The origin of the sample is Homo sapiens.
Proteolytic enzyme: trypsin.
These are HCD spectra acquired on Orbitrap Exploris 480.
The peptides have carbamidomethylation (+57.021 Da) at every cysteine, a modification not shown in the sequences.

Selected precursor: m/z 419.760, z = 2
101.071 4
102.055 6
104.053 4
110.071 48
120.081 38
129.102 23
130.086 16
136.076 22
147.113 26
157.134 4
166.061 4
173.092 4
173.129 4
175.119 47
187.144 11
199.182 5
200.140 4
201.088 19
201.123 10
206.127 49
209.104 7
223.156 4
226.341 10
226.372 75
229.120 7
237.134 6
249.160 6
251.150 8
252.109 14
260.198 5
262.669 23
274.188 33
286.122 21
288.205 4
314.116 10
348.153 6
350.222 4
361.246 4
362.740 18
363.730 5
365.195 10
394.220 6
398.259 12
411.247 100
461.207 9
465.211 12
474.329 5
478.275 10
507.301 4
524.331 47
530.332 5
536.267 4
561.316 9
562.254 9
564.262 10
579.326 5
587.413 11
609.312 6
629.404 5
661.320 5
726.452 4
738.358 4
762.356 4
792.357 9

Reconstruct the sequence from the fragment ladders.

The precursor m/z of 419.760 at charge 2+ translates to a neutral mass of 837.505 Da.

Stepping through the y ions from the C-terminus, beginning from water plus a proton (19.018):
y1 147.113: +128.095 = K
y2 260.198: +113.085 = L/I
y3 361.246: +101.048 = T
y4 474.329: +113.083 = L/I
y5 587.413: +113.084 = L/I
From: last y ion; to: whole peptide (MH+); difference: 251.10 = a mass that would fit H + N

b series, reading in from the N-terminus, initial value a proton (1.007):
b2 252.109: +251.102 = a mass that would fit H + N
b3 365.195: +113.086 = L/I
b4 478.275: +113.080 = L/I
b5 579.326: +101.051 = T
Delta (MH+ - H2O - last b): 241.18 = a mass that would fit K + L/I

So far the sequence reads {251.102}LLTLK, with masses in place of the unread parts. Any L could be I.

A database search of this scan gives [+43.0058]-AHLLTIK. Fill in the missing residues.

The gap of 251.102 is [+43.0058]-AH, calculated 251.102.
Its calculated mass is 837.507 Da, and the precursor gives 837.505.

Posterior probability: 85%
Fragment matches: {"147.113": "y1", "260.198": "y2", "361.246": "y3", "474.329": "y4", "587.413": "y5", "362.740": "y6++", "252.109": "b2", "365.195": "b3", "478.275": "b4", "579.326": "b5", "129.102": "y1-H2O", "130.086": "y1-NH3", "561.316": "b5-H2O", "411.247": "p-NH3++", "110.071": "immonium H"}